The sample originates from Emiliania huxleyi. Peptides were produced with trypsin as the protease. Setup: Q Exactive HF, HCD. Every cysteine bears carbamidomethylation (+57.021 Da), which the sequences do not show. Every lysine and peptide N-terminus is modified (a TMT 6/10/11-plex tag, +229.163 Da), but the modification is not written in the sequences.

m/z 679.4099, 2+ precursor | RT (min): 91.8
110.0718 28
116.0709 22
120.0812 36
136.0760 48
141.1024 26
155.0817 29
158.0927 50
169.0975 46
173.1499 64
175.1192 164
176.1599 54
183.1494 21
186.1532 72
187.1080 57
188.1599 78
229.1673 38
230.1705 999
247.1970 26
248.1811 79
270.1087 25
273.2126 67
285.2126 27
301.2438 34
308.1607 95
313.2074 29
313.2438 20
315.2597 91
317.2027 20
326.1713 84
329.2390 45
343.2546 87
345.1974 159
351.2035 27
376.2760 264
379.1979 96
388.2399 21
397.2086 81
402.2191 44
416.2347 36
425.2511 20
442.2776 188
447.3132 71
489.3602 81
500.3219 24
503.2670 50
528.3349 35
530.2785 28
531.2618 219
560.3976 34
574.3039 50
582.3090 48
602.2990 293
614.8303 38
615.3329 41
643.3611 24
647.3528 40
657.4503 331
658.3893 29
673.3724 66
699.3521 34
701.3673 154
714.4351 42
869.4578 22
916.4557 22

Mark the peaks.
- y1, 376.2760
- y2, 489.3602
- y3, 560.3976
- y4, 657.4503
- b1, 345.1974
- b2, 402.2191
- b3, 531.2618
- b4, 602.2990
- b5, 701.3673
- b7, 869.4578
- a1, 317.2027
- a3, 503.2670
- a4, 574.3039
- a5, 673.3724
- internal EAVP, 397.2086
- whole tag, 230.1705

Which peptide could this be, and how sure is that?
DGEAVPALK
ID confidence: very strong

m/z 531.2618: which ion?
m/z 531.2618 is labelled b3, which refers to the first 3 residues (DGE), charge 1+.

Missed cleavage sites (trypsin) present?
None.

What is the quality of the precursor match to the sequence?
The m/z calculates to 679.4082, so the error is +2.5 ppm.